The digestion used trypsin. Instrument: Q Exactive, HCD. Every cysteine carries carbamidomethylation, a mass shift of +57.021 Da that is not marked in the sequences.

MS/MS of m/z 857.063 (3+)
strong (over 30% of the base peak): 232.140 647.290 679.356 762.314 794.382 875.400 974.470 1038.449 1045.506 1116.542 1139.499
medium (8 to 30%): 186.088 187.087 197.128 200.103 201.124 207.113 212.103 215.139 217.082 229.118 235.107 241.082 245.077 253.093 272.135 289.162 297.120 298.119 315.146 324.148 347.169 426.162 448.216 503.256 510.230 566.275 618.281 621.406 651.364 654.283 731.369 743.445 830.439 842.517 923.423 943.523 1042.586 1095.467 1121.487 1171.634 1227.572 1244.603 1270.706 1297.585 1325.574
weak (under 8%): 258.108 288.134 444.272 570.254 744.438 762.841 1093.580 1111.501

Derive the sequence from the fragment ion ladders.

Precursor record: m/z 857.063 | charge 3+ | neutral mass 2568.167 Da.

Reading from the C-terminal end, the y series starts at water plus a proton (19.018):
y2 232.140: +213.122 = possibly G + R, or N + V
y3 347.169: +115.029 = D
y4 510.230: +163.061 = Y
y5 647.290: +137.060 = H
y6 762.314: +115.024 = D
y7 875.400: +113.086 = L/I
y8 974.470: +99.070 = V
y9 1045.506: +71.036 = A
y10 1116.542: +71.036 = A
y11 1244.603: +128.061 = Q
Intact peptide (MH+) less the final y ion: 1324.57 = an unassigned stretch

Here is the b series, read from the N-terminus and starting from a proton (1.007):
b2 272.135: +271.128 = possibly D + R
b4 566.275: +294.140 = tentatively F + F
b5 679.356: +113.081 = L/I
b6 794.382: +115.026 = D
b7 923.423: +129.041 = E
b8 1038.449: +115.026 = D
b9 1139.499: +101.050 = T
b10 1325.574: +186.075 = W

What the steps support is <gap 271.128><gap 294.140>LDEDTWQAAVLDHYD<gap 213.122>; they leave the rest open. Read L as L or I.

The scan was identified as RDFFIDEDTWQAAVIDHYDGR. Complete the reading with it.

- RD: calculated 271.128, observed 271.128
- FF: calculated 294.137, observed 294.140
- GR: calculated 213.123, observed 213.122
Calculated mass 2568.167 Da; observed 2568.167 Da.

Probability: 99%
Identified fragments: 200.103 (int QA); 201.124 (int ID-CO); 217.082 (int DT); 229.118 (int ID); 232.140 (y2+); 245.077 (int DE); 253.093 (int DH); 272.135 (b2+); 288.134 (int TW); 315.146 (y5-H2O++); 324.148 (y5++); 347.169 (y3+); 510.230 (y4+); 566.275 (b4+); 570.254 (b9++); 647.290 (y5+); 651.364 (a5+); 654.283 (b10-H2O++); 679.356 (b5+); 762.314 (y6+); 762.841 (b12++); 794.382 (b6+); 875.400 (y7+); 923.423 (b7+); 974.470 (y8+); 1038.449 (b8+); 1045.506 (y9+); 1111.501 (a9+); 1116.542 (y10+); 1121.487 (b9-H2O+); 1139.499 (b9+); 1227.572 (y11-NH3+); 1244.603 (y11+); 1297.585 (a10+); 1325.574 (b10+)